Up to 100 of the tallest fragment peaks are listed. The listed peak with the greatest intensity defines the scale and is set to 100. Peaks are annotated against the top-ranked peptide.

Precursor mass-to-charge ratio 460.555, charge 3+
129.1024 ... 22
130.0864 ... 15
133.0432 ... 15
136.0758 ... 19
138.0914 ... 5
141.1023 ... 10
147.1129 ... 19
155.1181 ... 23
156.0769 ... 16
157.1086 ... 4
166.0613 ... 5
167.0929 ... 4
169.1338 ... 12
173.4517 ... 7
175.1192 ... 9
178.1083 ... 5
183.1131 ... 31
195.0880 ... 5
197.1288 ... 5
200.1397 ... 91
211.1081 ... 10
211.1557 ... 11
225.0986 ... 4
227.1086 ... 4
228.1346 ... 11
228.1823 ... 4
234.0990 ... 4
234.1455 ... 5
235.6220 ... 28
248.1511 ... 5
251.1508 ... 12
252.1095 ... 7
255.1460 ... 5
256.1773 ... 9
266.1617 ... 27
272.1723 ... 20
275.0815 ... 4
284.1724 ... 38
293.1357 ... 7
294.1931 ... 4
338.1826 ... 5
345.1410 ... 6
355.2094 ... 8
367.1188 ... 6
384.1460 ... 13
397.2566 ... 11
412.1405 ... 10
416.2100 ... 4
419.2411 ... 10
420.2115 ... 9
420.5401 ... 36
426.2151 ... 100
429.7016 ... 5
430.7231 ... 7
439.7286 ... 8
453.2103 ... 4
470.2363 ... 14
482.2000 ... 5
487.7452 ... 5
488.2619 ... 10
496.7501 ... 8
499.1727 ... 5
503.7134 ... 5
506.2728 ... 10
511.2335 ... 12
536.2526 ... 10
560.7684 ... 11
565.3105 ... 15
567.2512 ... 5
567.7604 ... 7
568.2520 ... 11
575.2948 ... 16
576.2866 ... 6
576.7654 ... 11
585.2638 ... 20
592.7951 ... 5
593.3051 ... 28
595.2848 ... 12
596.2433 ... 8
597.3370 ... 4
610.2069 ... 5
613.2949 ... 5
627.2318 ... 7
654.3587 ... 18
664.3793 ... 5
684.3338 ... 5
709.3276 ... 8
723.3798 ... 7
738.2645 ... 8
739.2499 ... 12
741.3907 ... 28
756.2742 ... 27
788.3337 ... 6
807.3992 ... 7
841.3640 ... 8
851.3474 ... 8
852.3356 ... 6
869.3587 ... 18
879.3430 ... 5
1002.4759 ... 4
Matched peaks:
147.1129: y1 +K
284.1724: y2 +H
397.2566: y3 +I
597.3370: y5 +AE
654.3587: y6 +G
741.3907: y7 +S
439.7286: y8^2 +H
496.7501: y10^2 +GG
576.7654: y11^2 +C[Carbamidomethyl]
228.1346: b2 +NL
129.1024: y1-18
130.0864: y1-17
266.1617: y2-18
723.3798: y7-18
430.7231: y8-18^2
487.7452: y10-18^2
567.7604: y11-18^2
568.2520: y11-17^2
211.1081: b2-17
200.1397: a2
252.1095: internal GGH
275.0815: internal C[Carbamidomethyl]GG
345.1410: internal SGAE
412.1405: internal C[Carbamidomethyl]GGH
133.0432: imm(C(cam))
Proposed sequence: NLC[Carbamidomethyl]GGHSGAEIHK
Probability correct: 99%
PTMs: carbamidomethylation on C3; Bonds covered: 9 of 12; Neutral mass: 1378.643 Da; Order not fixed by the main ion series: N1-L2, A9-E10

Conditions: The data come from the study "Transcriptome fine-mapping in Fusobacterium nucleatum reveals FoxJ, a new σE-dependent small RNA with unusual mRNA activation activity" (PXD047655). Organism(s): Fusobacterium nucleatum subsp. nucleatum ATCC 23726. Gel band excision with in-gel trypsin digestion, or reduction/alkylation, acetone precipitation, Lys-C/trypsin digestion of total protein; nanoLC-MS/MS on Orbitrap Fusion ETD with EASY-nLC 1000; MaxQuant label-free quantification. Conditions of this sample: strain: ATCC 23726; material: cells; genome: NZ_CP028109.1. enzyme=trypsin. Acquisition: HCD on Orbitrap Fusion.